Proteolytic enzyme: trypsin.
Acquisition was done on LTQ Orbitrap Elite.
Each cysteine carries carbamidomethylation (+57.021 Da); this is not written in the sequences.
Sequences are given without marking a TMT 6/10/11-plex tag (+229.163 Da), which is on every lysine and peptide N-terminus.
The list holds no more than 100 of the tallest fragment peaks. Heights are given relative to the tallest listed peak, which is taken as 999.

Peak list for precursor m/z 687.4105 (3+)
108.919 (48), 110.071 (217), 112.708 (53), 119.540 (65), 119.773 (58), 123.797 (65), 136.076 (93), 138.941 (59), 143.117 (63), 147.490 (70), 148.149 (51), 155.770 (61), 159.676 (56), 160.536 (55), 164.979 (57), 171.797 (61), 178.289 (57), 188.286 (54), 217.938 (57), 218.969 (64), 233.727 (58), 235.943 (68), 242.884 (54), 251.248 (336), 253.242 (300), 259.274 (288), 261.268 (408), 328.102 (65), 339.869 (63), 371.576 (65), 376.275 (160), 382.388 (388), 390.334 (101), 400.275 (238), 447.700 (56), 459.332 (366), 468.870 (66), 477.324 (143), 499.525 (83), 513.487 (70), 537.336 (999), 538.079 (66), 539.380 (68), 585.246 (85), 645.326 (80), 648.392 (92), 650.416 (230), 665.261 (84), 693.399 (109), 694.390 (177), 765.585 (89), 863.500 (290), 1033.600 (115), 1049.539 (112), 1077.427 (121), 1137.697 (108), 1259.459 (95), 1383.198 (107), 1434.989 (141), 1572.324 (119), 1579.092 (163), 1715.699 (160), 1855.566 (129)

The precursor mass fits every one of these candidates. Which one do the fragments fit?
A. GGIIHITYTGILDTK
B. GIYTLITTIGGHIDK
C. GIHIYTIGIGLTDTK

Candidate C, GIHIYTIGIGLTDTK. Matching b and y ions: 2 for A, 2 for B and 8 for C.

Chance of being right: 99%
Matched peaks: 376.275 [y1], 477.324 [y2], 693.399 [y4], 863.500 [y6], 1033.600 [y8], 400.275 [b2], 537.336 [b3], 650.416 [b4], 110.071 [imm(H)], 136.076 [imm(Y)]